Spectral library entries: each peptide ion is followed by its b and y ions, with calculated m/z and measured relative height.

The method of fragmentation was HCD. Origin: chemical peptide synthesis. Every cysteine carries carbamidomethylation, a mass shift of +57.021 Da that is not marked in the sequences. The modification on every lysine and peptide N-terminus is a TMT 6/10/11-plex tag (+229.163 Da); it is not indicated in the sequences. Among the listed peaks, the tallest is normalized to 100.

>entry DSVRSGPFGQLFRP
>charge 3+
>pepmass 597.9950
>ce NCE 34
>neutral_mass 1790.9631
344.20:50 (b(4) 2+)
345.20:25 (b(1))
630.83:100 (b(10) 2+)
631.34:50 (y(11) 2+)
687.37:75 (b(11) 2+)
717.40:50 (y(6))
724.39:75 (y(13) 2+)
760.91:25 (b(12) 2+)
END

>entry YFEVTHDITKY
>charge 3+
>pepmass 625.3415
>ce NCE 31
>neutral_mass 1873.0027
393.23:4 (b(1))
503.28:21 (y(6) 2+)
503.76:16 (b(6) 2+)
539.34:16 (y(2))
540.30:4 (b(2))
553.81:4 (y(7) 2+)
561.28:100 (b(7) 2+)
603.34:3 (y(8) 2+)
617.82:15 (b(8) 2+)
640.39:56 (y(3))
668.34:6 (b(9) 2+)
669.34:28 (b(3))
741.40:2 (y(10) 2+)
753.47:32 (y(4))
768.41:28 (b(4))
868.50:51 (y(5))
869.46:52 (b(5))
1005.56:7 (y(6))
1106.60:2 (y(7))
1121.55:2 (b(7))
END

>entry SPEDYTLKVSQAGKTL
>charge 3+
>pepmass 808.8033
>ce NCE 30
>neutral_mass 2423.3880
317.20:100 (b(1))
543.30:10 (b(3))
647.43:30 (y(4))
658.32:90 (b(4))
695.45:20 (y(9) 2+)
696.89:70 (b(8) 2+)
718.47:30 (y(5))
746.43:60 (b(9) 2+)
751.99:10 (y(10) 2+)
789.94:30 (b(10) 2+)
802.51:20 (y(11) 2+)
846.52:20 (y(6))
853.97:30 (b(11) 2+)
884.04:100 (y(12) 2+)
889.49:20 (b(12) 2+)
933.56:50 (y(7))
941.56:10 (y(13) 2+)
1032.63:30 (y(8))
1054.60:80 (y(15) 2+)
END

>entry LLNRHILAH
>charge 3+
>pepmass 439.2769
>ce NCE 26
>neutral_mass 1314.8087
156.08:79 (y(1))
227.11:10 (y(2))
340.20:2 (y(3))
343.25:2 (b(1))
363.74:6 (b(4) 2+)
432.27:12 (b(5) 2+)
453.28:3 (y(4))
488.82:22 (b(6) 2+)
545.36:53 (b(7) 2+)
580.88:100 (b(8) 2+)
590.34:5 (y(5))
726.48:2 (b(4))
863.54:1 (b(5))
END

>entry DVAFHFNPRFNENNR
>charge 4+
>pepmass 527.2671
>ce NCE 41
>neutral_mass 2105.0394
175.12:15 (y(1))
289.16:3 (y(2))
345.20:36 (b(1))
400.22:13 (b(5) 2+)
403.20:11 (y(3))
444.27:56 (b(2))
473.75:3 (b(6) 2+)
475.23:1 (y(7) 2+)
482.23:9 (y(11) 3+)
515.30:100 (b(3))
523.76:28 (y(8) 2+)
525.61:1 (b(11) 3+)
530.77:7 (b(7) 2+)
532.25:5 (y(4))
568.62:1 (b(12) 3+)
579.30:1 (b(8) 2+)
580.78:26 (y(9) 2+)
646.29:11 (y(5))
654.32:81 (y(10) 2+)
662.37:59 (b(4))
722.85:21 (y(11) 2+)
793.36:14 (y(6))
796.38:4 (y(12) 2+)
799.43:3 (b(5))
831.90:3 (y(13) 2+)
END

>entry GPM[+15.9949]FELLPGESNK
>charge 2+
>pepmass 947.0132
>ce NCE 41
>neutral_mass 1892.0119
287.19:36 (b(1))
376.28:28 (y(1))
384.24:7 (b(2))
490.32:16 (y(2))
531.28:4 (b(3))
577.35:29 (y(3))
678.35:2 (b(4))
706.39:8 (y(4))
763.41:9 (y(5))
807.39:12 (b(5))
860.47:100 (y(6))
920.47:6 (b(6))
973.55:13 (y(7))
1033.56:2 (b(7))
1086.64:4 (y(8))
1215.68:1 (y(9))
1362.75:1 (y(10))
END

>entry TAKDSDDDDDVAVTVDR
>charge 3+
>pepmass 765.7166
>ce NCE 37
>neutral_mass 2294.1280
175.12:100 (y(1))
290.15:7 (y(2))
331.22:13 (b(1))
380.26:8 (b(3) 2+)
389.21:5 (y(3))
402.26:6 (b(2))
437.77:74 (b(4) 2+)
481.29:5 (b(5) 2+)
490.26:13 (y(4))
538.80:39 (b(6) 2+)
589.33:8 (y(5))
596.32:33 (b(7) 2+)
653.83:24 (b(8) 2+)
660.37:15 (y(6))
711.34:22 (b(9) 2+)
759.44:32 (y(7))
768.86:83 (b(10) 2+)
818.39:21 (b(11) 2+)
853.91:26 (b(12) 2+)
874.46:16 (y(8))
903.44:5 (b(13) 2+)
947.45:2 (y(15) 2+)
982.97:4 (y(16) 2+)
989.49:12 (y(9))
1061.02:9 (b(16) 2+)
1104.52:9 (y(10))
1219.54:9 (y(11))
1334.57:1 (y(12))
1421.60:9 (y(13))
END